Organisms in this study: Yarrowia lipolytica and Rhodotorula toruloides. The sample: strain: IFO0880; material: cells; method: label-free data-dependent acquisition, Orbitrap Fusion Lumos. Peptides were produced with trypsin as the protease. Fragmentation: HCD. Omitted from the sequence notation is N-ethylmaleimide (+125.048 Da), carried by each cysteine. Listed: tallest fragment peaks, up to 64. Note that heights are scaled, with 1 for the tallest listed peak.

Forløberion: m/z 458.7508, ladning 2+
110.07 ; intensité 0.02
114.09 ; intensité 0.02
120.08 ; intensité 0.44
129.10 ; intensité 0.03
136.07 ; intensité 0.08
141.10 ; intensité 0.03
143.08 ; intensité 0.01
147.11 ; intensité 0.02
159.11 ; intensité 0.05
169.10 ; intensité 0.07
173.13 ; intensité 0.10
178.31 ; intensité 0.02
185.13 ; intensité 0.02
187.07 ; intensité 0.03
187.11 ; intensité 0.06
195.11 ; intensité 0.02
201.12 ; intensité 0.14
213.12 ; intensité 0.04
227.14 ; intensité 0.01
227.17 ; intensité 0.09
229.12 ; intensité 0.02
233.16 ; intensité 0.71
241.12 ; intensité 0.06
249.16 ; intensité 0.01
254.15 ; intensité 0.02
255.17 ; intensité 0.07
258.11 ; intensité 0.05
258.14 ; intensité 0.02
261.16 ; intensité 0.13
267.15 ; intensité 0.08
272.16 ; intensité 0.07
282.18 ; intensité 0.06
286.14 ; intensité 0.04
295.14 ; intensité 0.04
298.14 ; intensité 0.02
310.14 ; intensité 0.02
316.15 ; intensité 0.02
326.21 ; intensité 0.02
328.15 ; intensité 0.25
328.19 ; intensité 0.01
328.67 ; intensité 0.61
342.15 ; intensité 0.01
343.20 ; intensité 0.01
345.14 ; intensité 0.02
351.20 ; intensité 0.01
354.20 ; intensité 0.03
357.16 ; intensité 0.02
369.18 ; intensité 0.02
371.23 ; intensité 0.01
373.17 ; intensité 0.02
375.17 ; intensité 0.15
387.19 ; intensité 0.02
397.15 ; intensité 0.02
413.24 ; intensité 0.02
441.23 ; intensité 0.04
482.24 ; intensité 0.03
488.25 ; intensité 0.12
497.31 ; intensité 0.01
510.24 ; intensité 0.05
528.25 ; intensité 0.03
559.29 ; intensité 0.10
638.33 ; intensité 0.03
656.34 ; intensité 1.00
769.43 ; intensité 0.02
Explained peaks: y1 +K = 147.11; y2 +C = 375.17; y3 +L = 488.25; y4 +A = 559.29; y5 +P = 656.34; y5(2+) = 328.67; y6 +L = 769.43; b2 +FL = 261.16; y1-18 = 129.10; y2-18 = 357.16; a2 = 233.16; internal PA-28 = 141.10; internal PA = 169.10; internal AL = 185.13; internal LPA = 282.18; internal LC = 342.15; internal PALC = 510.24; immonium F = 120.08
Sequence: FLPALCK, 99%
Chemical formula: C44H69N9O10S
Theoretical neutral mass: 915.4888 Da
Mass error: -1.9 ppm
Specificity: one end was not made by the enzyme